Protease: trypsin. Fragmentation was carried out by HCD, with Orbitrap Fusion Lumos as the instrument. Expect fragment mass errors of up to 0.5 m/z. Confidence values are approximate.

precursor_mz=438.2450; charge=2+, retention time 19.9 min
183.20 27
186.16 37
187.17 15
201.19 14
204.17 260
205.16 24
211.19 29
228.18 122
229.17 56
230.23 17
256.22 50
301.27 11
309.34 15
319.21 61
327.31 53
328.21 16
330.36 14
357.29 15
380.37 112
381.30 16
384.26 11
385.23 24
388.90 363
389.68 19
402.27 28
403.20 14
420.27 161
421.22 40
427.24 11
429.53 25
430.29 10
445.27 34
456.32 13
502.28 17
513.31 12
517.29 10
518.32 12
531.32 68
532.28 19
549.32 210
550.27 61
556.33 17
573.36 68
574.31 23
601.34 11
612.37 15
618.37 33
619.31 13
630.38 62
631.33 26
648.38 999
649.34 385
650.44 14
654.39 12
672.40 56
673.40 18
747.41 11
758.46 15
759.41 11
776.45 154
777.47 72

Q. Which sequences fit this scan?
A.
1. VKVETDGK | very strong, 99%

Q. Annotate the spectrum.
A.
186.16	y2-H2O
204.17	y2
211.19	b2-NH3
228.18	b2
319.21	y3
327.31	b3
388.90	y7++
402.27	y4-H2O
420.27	y4
421.22	y4 isotope
531.32	y5-H2O
549.32	y5
550.27	y5 isotope
630.38	y6-H2O
648.38	y6
649.34	y6 isotope
672.40	b6
673.40	b6 isotope
776.45	y7
777.47	y7 isotope

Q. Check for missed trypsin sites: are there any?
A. The enzyme failed to cut after K2, giving a count of 1.

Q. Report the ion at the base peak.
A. m/z 648.38 is y6: the last 6 residues (VETDGK), charge 1+.